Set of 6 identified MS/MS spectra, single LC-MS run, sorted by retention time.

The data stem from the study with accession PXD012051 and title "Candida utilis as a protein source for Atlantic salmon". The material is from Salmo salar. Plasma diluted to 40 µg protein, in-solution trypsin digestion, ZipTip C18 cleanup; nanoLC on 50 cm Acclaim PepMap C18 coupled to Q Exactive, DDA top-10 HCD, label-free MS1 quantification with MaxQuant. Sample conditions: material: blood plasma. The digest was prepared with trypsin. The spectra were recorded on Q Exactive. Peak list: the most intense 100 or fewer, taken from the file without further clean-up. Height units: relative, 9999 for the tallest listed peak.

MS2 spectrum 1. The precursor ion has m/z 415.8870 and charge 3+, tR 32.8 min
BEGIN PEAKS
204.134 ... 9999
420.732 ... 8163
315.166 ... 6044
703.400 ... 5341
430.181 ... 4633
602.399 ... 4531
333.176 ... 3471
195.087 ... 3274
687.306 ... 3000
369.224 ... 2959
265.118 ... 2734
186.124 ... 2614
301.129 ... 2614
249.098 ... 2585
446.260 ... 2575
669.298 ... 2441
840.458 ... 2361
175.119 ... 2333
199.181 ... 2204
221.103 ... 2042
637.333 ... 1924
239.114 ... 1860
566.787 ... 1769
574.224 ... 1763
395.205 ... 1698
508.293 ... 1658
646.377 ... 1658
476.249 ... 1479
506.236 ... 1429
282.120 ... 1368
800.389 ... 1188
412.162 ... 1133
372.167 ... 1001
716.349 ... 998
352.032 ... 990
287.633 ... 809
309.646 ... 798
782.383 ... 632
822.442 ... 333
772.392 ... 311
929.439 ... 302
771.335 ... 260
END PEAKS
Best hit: IYEHGSIIEGK [99%]
Explained peaks: 186.124 y(2)-H2O, 195.087 internal HG, 204.134 y(2), 282.120 internal HGS, 315.166 y(3)-H2O, 333.176 y(3), 395.205 internal HGSI, 420.732 y(8) 2+, 446.260 y(4), 476.249 y(9)-H2O 2+, 566.787 y(10) 2+, 646.377 y(6), 669.298 b(6)-H2O, 687.306 b(6), 703.400 y(7), 782.383 b(7)-H2O, 800.389 b(7), 822.442 y(8)-H2O, 840.458 y(8)

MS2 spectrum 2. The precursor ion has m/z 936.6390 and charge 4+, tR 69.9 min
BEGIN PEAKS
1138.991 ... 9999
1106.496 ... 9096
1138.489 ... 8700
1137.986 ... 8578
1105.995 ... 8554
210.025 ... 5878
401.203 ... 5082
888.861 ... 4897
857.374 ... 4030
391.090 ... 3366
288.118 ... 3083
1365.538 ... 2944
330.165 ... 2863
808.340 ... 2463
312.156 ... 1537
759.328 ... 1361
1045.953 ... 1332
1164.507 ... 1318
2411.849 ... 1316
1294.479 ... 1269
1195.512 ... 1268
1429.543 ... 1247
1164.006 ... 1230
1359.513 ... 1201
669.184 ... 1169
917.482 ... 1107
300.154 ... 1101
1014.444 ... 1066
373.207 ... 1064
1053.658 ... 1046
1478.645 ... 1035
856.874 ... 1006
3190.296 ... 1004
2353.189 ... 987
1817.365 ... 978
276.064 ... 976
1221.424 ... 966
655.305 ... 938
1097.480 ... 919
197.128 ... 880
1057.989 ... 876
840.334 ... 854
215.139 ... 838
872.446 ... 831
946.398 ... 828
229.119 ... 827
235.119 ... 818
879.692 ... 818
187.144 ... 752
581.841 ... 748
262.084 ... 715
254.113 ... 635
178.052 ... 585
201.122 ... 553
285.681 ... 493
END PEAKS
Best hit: LTDAIDATC[+57.0215]DDYDPSSINPHIAHC[+57.0215]C[+57.0215]NQSYSM[+15.9949]R [90%]
Explained peaks: 187.144 a(2), 197.128 b(2)-H2O, 215.139 b(2), 288.118 internal TDA, 300.154 internal DAI, 312.156 b(3)-H2O, 330.165 b(3), 373.207 a(4), 391.090 internal C[+57.0215]DD, 401.203 b(4), 808.340 y(13)-CH4SO 2+, 840.334 y(13) 2+, 856.874 y(14)-CH4SO 2+, 888.861 y(14) 2+, 1045.953 y(17) 2+, 1105.995 y(19)-CH4SO 2+, 1106.496 y(19)-CH4SO 2+ M+1, 1137.986 y(19) 2+, 1138.489 y(19) 2+ M+1, 1138.991 y(19) 2+ M+2, 1195.512 y(20) 2+, 1221.424 y(9), 1365.538 y(11)-CH4SO, 1429.543 y(11)

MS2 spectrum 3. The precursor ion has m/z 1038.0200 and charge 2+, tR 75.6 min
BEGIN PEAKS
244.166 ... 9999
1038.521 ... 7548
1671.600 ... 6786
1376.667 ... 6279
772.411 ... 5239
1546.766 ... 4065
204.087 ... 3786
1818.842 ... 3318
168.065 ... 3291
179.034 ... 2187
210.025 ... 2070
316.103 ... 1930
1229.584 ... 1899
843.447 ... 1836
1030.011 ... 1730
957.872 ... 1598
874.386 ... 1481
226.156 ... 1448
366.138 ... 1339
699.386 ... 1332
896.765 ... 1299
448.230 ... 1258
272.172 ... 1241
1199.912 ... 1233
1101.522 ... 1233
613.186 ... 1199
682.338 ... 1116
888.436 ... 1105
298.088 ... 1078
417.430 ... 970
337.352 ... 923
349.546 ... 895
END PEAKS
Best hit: KQNSAGIFQEEAPINSWR [90%]
Explained peaks: 448.230 y(3), 699.386 b(7), 772.411 y(6), 843.447 y(7), 1101.522 y(9), 1229.584 y(10), 1376.667 y(11), 1546.766 y(13), 1818.842 y(16)

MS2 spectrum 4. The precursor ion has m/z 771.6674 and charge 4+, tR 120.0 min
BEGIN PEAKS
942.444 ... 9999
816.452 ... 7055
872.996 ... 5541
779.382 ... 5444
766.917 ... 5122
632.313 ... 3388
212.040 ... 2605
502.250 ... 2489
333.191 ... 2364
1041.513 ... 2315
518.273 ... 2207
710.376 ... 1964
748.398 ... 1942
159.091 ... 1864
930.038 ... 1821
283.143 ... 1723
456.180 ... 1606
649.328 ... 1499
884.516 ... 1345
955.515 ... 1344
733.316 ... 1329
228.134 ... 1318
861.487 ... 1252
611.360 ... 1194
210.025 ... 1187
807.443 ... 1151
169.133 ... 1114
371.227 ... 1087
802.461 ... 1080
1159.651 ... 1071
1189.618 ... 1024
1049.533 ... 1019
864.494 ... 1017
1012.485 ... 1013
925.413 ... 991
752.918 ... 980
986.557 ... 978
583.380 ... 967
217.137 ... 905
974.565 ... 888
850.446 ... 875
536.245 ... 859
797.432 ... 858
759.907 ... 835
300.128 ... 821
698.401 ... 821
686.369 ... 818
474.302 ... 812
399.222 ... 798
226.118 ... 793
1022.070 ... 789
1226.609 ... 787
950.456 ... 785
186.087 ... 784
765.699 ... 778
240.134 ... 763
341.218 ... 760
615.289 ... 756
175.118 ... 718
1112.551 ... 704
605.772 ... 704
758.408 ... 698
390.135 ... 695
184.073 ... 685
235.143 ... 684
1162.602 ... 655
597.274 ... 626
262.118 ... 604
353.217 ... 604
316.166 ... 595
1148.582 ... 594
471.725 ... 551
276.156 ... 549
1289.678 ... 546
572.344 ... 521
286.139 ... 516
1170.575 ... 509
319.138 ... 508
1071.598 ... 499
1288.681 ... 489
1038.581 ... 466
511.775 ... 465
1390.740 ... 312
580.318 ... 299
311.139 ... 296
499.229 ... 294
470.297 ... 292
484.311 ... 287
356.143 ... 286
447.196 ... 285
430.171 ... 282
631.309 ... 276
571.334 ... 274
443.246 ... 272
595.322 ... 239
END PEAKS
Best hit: IKELVDSVPAHTELVLLNAVYFNGQWK [99%]
Explained peaks: 159.091 W immonium, 186.087 internal NA, 228.134 internal LN, 262.118 internal FN, 283.143 internal YF-CO, 300.128 internal NGQ, 311.139 internal YF, 316.166 y(2)-NH3, 319.138 internal FNG, 333.191 y(2), 341.218 internal LLN, 353.217 b(3)-H2O, 371.227 b(3), 443.246 internal TELV, 447.196 internal FNGQ, 470.297 internal KELV, 471.725 y(7) 2+, 484.311 b(4), 518.273 y(4), 536.245 internal PAHTE, 583.380 b(5), 615.289 y(5)-NH3, 632.313 y(5), 649.328 internal PAHTEL, 698.401 b(6), 710.376 b(13) 2+, 758.408 b(14)-NH3 2+, 766.917 b(14) 2+, 779.382 y(6), 807.443 b(15)-H2O 2+, 816.452 b(15) 2+, 872.996 b(16) 2+, 884.516 b(8), 925.413 y(7)-NH3, 942.444 y(7), 986.557 b(18) 2+, 1022.070 b(19) 2+, 1041.513 y(8), 1071.598 b(20) 2+, 1112.551 y(9)

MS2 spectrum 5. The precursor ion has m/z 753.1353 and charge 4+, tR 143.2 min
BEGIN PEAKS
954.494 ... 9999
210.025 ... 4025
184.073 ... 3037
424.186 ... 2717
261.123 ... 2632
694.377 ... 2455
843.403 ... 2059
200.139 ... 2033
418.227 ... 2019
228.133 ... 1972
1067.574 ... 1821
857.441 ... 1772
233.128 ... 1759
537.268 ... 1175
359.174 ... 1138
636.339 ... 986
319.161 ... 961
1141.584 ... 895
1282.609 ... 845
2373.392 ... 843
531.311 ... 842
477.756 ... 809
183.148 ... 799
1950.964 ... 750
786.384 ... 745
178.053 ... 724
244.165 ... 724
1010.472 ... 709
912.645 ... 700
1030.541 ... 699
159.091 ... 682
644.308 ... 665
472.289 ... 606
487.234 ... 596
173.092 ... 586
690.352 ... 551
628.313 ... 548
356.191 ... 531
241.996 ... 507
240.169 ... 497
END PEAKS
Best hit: NLMQIDAGLGQVVATDTSQIPYYLVGDK [90%]
Explained peaks: 173.092 internal AT, 200.139 a(2), 228.133 b(2), 233.128 internal PY-CO, 261.123 internal PY, 319.161 y(3), 356.191 internal GLGQ, 359.174 b(3), 418.227 y(4), 424.186 internal PYY, 477.756 y(8) 2+, 487.234 b(4), 531.311 y(5), 537.268 internal IPYY, 636.339 internal PYYLV, 694.377 y(6), 786.384 b(7), 843.403 b(8), 857.441 y(7), 954.494 y(8), 1067.574 y(9)

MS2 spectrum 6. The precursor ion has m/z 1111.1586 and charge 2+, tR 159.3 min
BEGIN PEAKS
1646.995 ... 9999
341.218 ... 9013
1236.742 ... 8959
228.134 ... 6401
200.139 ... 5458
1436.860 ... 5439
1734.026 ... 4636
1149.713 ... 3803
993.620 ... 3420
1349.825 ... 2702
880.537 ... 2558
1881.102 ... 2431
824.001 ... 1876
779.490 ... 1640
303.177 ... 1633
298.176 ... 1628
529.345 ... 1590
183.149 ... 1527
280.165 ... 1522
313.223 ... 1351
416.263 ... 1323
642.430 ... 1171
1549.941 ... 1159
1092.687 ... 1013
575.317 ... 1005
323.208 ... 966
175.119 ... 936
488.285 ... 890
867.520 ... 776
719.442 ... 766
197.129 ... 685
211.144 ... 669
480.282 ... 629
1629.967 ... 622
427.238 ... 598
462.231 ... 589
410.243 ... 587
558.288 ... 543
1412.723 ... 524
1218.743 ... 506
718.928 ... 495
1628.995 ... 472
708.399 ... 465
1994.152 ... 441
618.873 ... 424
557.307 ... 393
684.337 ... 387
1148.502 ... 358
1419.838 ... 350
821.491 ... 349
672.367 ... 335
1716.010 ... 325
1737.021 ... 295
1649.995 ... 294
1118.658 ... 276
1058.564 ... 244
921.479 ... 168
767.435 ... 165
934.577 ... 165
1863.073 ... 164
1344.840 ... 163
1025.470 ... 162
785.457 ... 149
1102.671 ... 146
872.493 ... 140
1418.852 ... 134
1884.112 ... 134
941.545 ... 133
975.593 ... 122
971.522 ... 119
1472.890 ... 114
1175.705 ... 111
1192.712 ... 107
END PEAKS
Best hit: NLLFSPISISGVLTHLLLGAR [99%]
Explained peaks: 175.119 y(1), 183.149 internal PI-CO, 200.139 a(2), 211.144 internal PI, 228.134 b(2), 280.165 internal SPI-H2O, 298.176 internal SPI, 303.177 y(3), 313.223 a(3), 323.208 b(3)-H2O, 341.218 b(3), 416.263 y(4), 488.285 b(4), 529.345 y(5), 557.307 b(5)-H2O, 558.288 b(5)-NH3, 575.317 b(5), 618.873 y(12) 2+, 642.430 y(6), 672.367 b(6), 718.928 y(14) 2+, 779.490 y(7), 785.457 b(7), 824.001 y(16) 2+, 867.520 y(17) 2+, 872.493 b(8), 880.537 y(8), 993.620 y(9), 1092.687 y(10), 1149.713 y(11), 1218.743 y(12)-H2O, 1236.742 y(12), 1349.825 y(13), 1418.852 y(14)-H2O, 1419.838 y(14)-NH3, 1436.860 y(14), 1549.941 y(15), 1628.995 y(16)-H2O, 1629.967 y(16)-NH3, 1646.995 y(16), 1716.010 y(17)-H2O, 1734.026 y(17), 1863.073 y(18)-H2O, 1881.102 y(18)